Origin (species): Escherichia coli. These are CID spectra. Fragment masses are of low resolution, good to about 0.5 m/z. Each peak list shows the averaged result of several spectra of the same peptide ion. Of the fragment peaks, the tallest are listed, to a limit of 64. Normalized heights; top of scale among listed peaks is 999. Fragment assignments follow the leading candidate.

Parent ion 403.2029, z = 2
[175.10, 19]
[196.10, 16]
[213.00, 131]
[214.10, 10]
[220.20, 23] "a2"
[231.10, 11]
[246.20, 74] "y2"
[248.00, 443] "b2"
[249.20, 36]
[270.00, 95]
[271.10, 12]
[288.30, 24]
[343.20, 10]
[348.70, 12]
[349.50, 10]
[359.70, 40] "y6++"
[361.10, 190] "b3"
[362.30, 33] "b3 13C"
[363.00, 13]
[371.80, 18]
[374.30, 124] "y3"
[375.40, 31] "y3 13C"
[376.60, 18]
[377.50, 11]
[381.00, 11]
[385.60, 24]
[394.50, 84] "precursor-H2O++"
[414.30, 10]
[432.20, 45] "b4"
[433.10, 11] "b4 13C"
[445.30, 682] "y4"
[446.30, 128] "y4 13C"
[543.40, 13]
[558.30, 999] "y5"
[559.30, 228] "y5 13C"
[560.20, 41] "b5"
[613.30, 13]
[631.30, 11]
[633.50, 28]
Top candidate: SC(cam)IAQAR (prob. 0.99)
Elemental formula: C31H56N12O11S; Calculated monoisotopic mass: 804.3912 Da; Matched intensity: 85%; Cleavages seen: 5 of 6; From protein: Malate synthase G (glcB, P37330); Location: 437-443; Species: Escherichia coli; Stretches of unproven order: A6-R7